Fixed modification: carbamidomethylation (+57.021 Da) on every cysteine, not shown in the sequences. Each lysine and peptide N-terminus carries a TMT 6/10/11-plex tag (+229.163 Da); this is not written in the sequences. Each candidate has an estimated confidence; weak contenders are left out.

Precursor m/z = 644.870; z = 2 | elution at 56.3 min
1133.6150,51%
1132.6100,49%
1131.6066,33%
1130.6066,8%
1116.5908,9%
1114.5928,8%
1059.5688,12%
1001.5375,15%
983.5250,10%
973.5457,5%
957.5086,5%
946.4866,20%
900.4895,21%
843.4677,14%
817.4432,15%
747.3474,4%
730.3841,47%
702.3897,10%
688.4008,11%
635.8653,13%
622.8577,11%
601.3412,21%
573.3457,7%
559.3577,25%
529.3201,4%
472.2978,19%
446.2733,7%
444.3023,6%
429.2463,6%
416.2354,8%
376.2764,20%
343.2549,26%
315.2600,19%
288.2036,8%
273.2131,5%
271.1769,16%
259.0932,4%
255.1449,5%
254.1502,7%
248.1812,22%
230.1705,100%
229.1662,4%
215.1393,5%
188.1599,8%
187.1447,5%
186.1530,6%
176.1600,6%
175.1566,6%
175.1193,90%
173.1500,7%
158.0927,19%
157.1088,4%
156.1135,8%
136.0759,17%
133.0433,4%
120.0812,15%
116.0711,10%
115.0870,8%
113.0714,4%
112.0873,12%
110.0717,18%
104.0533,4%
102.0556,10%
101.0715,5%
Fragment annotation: y1+ +R 175.1193; y2+ +L 288.2036; y4+ +GT 446.2733; y5+ +I 559.3577; y6+ +E 688.4008; y7+ +E 817.4432; y8+ +E 946.4866; b1+ +L 343.2549; b2+ +E 472.2978; b3+ +E 601.3412; b4+ +E 730.3841; b5+ +I 843.4677; b6+ +G 900.4895; b7+ +T 1001.5375; y1-H2O+ 157.1088; y1-NH3+ 158.0927; y2-NH3+ 271.1769; y4-NH3+ 429.2463; b7-H2O+ 983.5250; a1+ 315.2600; a2+ 444.3023; a3+ 573.3457; a4+ 702.3897; a7+ 973.5457; p-H2O++ 635.8653; internal TL-CO 187.1447; internal TL 215.1393; internal EE 259.0932; imm. E 102.0556; imm. R-NH3 112.0873; tag ion 230.1705
Proposed peptides:
1. LEEEIGTLR [0.99]
Modifications: only the fixed ones
Formula: C53[13C]4H98N13[15N]O19
Calculated monoisotopic mass: 1287.7237 Da
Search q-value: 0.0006
Protein's organism: Oreochromis niloticus
Observed mass: 1287.725 Da
Stretches of unproven order: none

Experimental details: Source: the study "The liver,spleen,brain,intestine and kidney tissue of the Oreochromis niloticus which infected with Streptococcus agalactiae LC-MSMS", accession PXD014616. Species: Oreochromis niloticus niloticus. The sample: fraction: 5. Protease: trypsin. Instrument: Q Exactive; fragmentation: HCD.